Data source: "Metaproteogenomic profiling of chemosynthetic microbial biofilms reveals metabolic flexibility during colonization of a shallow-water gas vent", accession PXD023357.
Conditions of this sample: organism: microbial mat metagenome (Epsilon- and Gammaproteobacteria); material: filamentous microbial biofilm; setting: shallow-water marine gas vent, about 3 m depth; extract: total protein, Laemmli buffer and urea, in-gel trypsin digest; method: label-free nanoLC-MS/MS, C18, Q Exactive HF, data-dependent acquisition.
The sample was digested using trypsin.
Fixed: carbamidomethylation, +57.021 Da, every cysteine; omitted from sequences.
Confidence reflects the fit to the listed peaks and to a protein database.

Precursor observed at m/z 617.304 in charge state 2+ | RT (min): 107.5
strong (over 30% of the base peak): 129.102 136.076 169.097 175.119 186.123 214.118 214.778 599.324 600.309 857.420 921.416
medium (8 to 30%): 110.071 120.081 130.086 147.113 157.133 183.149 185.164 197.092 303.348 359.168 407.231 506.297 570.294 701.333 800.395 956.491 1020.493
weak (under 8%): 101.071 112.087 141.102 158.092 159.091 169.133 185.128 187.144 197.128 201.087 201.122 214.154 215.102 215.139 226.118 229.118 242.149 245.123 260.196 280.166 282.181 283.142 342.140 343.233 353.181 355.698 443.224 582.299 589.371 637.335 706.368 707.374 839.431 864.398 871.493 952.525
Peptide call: VNVGYMYM(ox)LK
Confidence in the match: 50%
Runners-up: VNVGYMYM(ox)IK [50%]
The sequence fits with Ile and with Leu.
Observed mass: 1232.593 Da
Matched peaks for the first candidate: 147.113 (y1); 260.196 (y2); 407.231 (y3); 570.294 (y4); 701.333 (y5); 864.398 (y6); 921.416 (y7); 1020.493 (y8); 214.118 (b2); 129.102 (y1-H2O); 130.086 (y1-NH3); 343.233 (y3-CH4SO); 506.297 (y4-CH4SO); 637.335 (y5-CH4SO); 800.395 (y6-CH4SO); 857.420 (y7-CH4SO); 956.491 (y8-CH4SO); 197.092 (b2-NH3); 353.181 (b4-NH3); 186.123 (a2); 136.076 (Imm-Y)